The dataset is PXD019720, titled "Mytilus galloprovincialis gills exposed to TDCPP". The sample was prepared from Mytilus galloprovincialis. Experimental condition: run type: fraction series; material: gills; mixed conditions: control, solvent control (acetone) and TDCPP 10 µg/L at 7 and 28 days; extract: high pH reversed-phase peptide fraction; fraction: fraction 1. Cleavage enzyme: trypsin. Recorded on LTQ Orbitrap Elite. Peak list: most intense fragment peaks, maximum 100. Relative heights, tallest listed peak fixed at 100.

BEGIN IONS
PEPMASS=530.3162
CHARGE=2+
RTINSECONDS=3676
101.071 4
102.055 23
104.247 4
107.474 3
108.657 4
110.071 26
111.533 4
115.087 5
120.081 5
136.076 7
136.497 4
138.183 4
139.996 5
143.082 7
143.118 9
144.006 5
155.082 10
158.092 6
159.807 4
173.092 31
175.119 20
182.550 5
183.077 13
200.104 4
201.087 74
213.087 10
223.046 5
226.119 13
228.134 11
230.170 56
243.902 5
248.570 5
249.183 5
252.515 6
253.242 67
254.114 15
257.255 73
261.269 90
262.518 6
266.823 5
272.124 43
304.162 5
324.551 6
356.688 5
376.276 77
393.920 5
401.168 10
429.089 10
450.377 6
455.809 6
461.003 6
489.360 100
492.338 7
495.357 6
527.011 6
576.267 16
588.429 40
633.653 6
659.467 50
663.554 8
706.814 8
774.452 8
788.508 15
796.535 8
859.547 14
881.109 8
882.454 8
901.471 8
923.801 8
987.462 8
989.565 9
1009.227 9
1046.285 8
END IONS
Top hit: EAAEAVIK(tmt)
ID confidence: 99%
Theoretical neutral mass: 1058.6175 Da; Mass error: +0.4 ppm; Share of listed intensity explained: 48%; Cleavages seen: 6 of 7; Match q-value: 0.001; Species: Mytilus galloprovincialis; Precursor neutral mass: 1058.618 Da
Peak identities:
- 489.360: y2+
- 376.276: y1+
- 201.087: b2+
- 230.170: tag ion
- 659.467: y4+
- 272.124: b3+
- 588.429: y3+
- 173.092: a2+
- 102.055: a1+
- 788.508: y5+
- 254.114: b3-H2O+
- 859.547: y6+
- 183.077: b2-H2O+
- 401.168: b4+
- 143.082: internal AA
- 115.087: internal AA-CO